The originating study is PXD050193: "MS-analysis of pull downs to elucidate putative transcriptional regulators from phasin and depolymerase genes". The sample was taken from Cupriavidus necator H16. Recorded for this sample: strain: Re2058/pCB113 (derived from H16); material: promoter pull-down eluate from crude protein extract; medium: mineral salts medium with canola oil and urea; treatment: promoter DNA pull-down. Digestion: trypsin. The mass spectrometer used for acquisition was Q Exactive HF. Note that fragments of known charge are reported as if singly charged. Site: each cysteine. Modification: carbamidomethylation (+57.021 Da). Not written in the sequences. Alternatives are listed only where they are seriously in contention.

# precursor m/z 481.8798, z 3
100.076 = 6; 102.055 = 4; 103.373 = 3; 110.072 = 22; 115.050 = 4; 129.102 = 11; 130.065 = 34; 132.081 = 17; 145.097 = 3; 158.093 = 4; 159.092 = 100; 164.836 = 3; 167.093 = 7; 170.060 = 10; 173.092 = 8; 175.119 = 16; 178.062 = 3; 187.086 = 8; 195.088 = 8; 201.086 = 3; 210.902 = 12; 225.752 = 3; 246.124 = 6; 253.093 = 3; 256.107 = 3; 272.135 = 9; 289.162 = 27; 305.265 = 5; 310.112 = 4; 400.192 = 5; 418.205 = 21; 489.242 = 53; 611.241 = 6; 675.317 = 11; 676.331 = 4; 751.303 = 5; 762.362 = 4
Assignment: ATGHDEASWAENR
Confidence in the match: 99%
Error: +0.1 ppm; Bonds covered: 7 of 12; Measured neutral mass: 1442.618 Da
Annotated peaks:
  175.12 y1 +R
  289.16 y2 +N
  418.21 y3 +E
  489.24 y4 +A
  675.32 y5 +W
  173.09 b2 +AT
  611.24 b6
  158.09 y1-17
  272.14 y2-17
  400.19 y3-18
  751.30 b8-18
  145.10 a2
  167.09 internal GH-28
  195.09 internal GH
  201.09 internal EA
  253.09 internal HD
  310.11 internal GHD
  102.06 imm. E
  110.07 imm. H
  159.09 imm. W